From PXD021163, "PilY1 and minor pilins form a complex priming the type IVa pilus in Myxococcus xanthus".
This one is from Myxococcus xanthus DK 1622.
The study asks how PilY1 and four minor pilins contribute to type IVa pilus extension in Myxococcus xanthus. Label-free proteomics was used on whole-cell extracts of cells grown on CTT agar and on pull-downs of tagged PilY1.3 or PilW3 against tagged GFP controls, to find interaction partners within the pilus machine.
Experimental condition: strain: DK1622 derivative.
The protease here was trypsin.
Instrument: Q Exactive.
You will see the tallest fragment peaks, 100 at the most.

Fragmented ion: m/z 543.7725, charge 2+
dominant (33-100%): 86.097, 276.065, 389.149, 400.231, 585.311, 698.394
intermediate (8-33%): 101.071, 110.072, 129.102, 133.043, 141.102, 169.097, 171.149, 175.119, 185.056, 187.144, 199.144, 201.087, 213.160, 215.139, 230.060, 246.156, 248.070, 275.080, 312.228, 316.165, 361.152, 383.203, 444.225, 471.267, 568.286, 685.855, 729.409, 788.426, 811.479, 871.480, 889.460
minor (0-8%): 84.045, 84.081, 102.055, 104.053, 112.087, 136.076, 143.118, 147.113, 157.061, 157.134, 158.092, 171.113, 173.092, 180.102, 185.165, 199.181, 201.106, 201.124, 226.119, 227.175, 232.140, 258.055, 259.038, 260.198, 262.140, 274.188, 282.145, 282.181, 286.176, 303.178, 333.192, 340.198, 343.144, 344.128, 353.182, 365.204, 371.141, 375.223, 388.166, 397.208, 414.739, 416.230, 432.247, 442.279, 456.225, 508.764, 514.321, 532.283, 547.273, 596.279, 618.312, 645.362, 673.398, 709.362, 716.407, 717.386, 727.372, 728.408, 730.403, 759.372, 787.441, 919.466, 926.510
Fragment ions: 175.119 is y1 | 232.140 is y2 | 303.178 is y3 | 400.231 is y4 | 471.267 is y5 | 585.311 is y6 | 698.394 is y7 | 811.479 is y8 | 926.510 is y9 | 276.065 is b2 | 389.149 is b3 | 158.092 is y1-NH3 | 383.203 is y4-NH3 | 568.286 is y6-NH3 | 258.055 is b2-H2O | 259.038 is b2-NH3 | 371.141 is b3-H2O | 133.043 is a1 | 248.070 is a2 | 361.152 is a3 | 141.102 is internal-AP-CO | 169.097 is internal-AP | 199.181 is internal-LI-CO | 226.119 is internal-PAG | 227.175 is internal-LI | 86.097 is imm. L/I | 112.087 is imm. R-NH3
Peptide matches:
- C(+57.02)N(+0.98)LINAPAGR (confidence 99%)
PTMs: carbamidomethylation on C1 and deamidation on N2; Explained intensity: 56%; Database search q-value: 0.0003; Protein match: Matrix-associated zinc metalloprotease FibA (fibA, Q1CZD2); Organism: Myxococcus xanthus; Measured neutral mass: 1085.530 Da; Residues the ladder does not order: none